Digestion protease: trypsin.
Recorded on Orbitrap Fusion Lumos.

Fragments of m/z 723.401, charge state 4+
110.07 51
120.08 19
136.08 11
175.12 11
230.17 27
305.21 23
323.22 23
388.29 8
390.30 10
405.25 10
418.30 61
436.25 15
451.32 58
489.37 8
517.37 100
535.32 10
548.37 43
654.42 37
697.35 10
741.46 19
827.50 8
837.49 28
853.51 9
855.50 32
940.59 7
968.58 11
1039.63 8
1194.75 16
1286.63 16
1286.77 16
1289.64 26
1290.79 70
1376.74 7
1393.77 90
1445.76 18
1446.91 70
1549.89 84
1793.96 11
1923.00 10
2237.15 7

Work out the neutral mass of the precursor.
2889.575 Da, calculated as (m/z − 1.00728) × 4.

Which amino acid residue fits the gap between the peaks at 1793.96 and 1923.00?
That is a gap of 129.04, so it matches glutamate (E) (residue mass 129.04).

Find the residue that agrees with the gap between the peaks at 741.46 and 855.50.
The step is 114.04; asparagine (N) has residue mass 114.04 and matches it.

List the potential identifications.
[+304.2071]-LVHSNLEEDPEEVRVEFIK[+304.2071]
Reliability: 99%
Alternative assignments: none in contention

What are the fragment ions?
110.07	H immonium
120.08	F immonium
305.21	tag ion
390.30	a1
418.30	b1
451.32	y1
489.37	a2
517.37	b2
654.42	b3
741.46	b4
827.50	a5
837.49	b5-H2O
855.50	b5
940.59	a6
968.58	b6
1194.75	y7
1549.89	y10
1793.96	y12
1923.00	y13
2237.15	y16

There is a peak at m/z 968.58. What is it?
The m/z 968.58 peak is b6, meaning the first 6 residues (LVHSNL), charge 1+.